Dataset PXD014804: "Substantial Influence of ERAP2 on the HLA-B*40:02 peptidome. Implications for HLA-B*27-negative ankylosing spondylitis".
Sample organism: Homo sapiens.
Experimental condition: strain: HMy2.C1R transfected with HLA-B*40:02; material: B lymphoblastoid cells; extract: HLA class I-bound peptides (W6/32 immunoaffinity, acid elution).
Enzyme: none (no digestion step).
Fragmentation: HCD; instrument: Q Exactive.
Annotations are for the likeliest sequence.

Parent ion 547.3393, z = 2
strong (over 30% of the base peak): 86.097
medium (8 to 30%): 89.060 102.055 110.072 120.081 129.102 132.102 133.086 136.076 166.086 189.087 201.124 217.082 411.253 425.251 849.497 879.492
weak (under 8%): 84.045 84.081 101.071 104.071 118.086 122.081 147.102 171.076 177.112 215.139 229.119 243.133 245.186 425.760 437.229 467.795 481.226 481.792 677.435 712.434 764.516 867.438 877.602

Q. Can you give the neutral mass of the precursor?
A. With 1.00728 as the proton mass, (m/z − 1.00728) × 2 = 1092.664 Da.

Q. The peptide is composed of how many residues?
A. Its length is 9 residues.

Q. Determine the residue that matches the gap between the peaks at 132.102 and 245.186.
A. The observed gap, 113.084, agrees with the residue mass of leucine or isoleucine (L/I), 113.084.

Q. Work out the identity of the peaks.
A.
immonium L/I	86.097
y1	132.102
b7^2	425.251
b2	217.082
a2	189.087
b7	849.497
immonium H	110.072
immonium E	102.055
int. EI	243.133
y2	245.186
immonium E-H2O	84.045
b8^2	481.792
y6	764.516
int. EI-CO	215.139
b6	712.434
y7	877.602

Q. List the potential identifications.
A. SEILRLHIL
Confidence: secure, 99%

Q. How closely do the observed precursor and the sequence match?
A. Theoretical m/z = 547.3400, thus error = -1.4 ppm.

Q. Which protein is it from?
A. Bromodomain adjacent to zinc finger domain protein 1A (BAZ1A, Q9NRL2), residues 550 to 558.

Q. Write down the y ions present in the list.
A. y1, y2, y6 and y7.

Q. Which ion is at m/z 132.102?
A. m/z 132.102 corresponds to y1, i.e. the last residue (L), charge 1+.